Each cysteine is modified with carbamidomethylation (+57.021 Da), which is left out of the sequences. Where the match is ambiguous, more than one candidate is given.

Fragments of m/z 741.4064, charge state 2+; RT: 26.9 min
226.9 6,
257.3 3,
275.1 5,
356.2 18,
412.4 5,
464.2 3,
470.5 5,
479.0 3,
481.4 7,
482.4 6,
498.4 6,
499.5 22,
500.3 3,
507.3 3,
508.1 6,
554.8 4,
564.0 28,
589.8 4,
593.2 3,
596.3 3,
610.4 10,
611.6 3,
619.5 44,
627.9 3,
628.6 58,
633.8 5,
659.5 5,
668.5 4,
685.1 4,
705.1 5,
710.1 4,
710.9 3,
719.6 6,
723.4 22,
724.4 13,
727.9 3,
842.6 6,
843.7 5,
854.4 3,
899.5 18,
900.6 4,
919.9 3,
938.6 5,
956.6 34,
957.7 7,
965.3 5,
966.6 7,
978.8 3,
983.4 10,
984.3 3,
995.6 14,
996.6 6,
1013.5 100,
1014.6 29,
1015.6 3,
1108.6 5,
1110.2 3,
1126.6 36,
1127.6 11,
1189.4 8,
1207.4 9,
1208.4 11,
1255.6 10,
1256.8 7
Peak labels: 275.1 [y2+], 356.2 [b3+], 412.4 [y3+], 481.4 [y4-H2O+], 499.5 [y4+], 500.3 [y4+ isotope], 507.3 [y10++], 564.0 [y11++], 610.4 [y5-H2O+], 611.6 [y5-H2O+ isotope], 619.5 [y12-H2O++], 628.6 [y12++ or y5+], 723.4 [b8-H2O+ or y6-H2O+], 842.6 [y7+], 854.4 [b9+], 899.5 [y8+], 900.6 [y8+ isotope], 956.6 [y9+], 957.7 [y9+ isotope], 983.4 [b10+], 984.3 [b10+ isotope], 995.6 [y10-H2O+], 996.6 [y10-H2O+ isotope], 1013.5 [y10+], 1014.6 [y10+ isotope], 1108.6 [y11-H2O+], 1126.6 [y11+], 1127.6 [y11+ isotope], 1207.4 [b12+], 1255.6 [y12+]
ID: LLEIGGGTLESHQK
Estimated probability: 99%
Next best: -
Formula: C64H108N18O22
Mass error: +6.5 ppm
Intensity explained: 76%
Bonds covered: 10 of 13
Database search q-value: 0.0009
Neutral mass: 1480.798 Da

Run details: Conditions of this sample: organism: Thraustochytrium sp; strain: ATCC 26185; material: cells; treatment: NaCl 0 g/L. Cleaved with trypsin. Fragmentation: CID. Fragment m/z values are accurate only to about 0.5.